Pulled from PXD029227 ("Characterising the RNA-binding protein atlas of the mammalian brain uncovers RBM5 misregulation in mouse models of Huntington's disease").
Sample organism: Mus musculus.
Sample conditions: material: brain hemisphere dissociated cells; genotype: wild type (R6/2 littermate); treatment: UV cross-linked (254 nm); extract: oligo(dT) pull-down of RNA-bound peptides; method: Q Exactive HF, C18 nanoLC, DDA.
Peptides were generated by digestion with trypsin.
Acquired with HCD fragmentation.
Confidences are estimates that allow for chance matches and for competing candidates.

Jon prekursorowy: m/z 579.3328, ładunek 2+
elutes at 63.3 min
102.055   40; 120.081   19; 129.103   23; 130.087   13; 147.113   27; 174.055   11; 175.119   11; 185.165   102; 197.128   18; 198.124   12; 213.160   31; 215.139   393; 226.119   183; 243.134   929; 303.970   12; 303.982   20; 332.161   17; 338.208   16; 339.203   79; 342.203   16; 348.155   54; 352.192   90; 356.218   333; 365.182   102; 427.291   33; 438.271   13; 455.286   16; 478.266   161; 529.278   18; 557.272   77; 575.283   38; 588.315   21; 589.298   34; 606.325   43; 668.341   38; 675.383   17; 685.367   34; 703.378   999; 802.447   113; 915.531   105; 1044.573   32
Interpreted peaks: 147.113 [y1], 365.182 [y2], 478.266 [y3], 606.325 [y4], 703.378 [y5], 352.192 [y5^2], 802.447 [y6], 915.531 [y7], 1044.573 [y8], 243.134 [b2], 356.218 [b3], 455.286 [b4], 129.103 [y1-H2O], 130.087 [y1-NH3], 348.155 [y2-NH3], 588.315 [y4-H2O], 589.298 [y4-NH3], 338.208 [b3-H2O], 215.139 [a2], 427.291 [a4], 185.165 [int. LV-CO], 197.128 [int. VP], 198.124 [int. PQ-CO], 213.160 [int. LV], 226.119 [int. PQ], 332.161 [int. IW(+31.99)], 339.203 [int. PQI], 342.203 [int. ELV], 438.271 [int. LVPQ], 557.272 [int. PQIW(+31.99)], 102.055 [E immonium]
Match: LELVPQIW(+31.99)K 90%
Mods: dioxidation on W8 | Calculated monoisotopic mass: 1156.6492 Da | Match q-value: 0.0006 | Protein match: Small ribosomal subunit protein mS39 (Ptcd3, Q14C51) | Species: Mus musculus | Order not shown by the fragments: none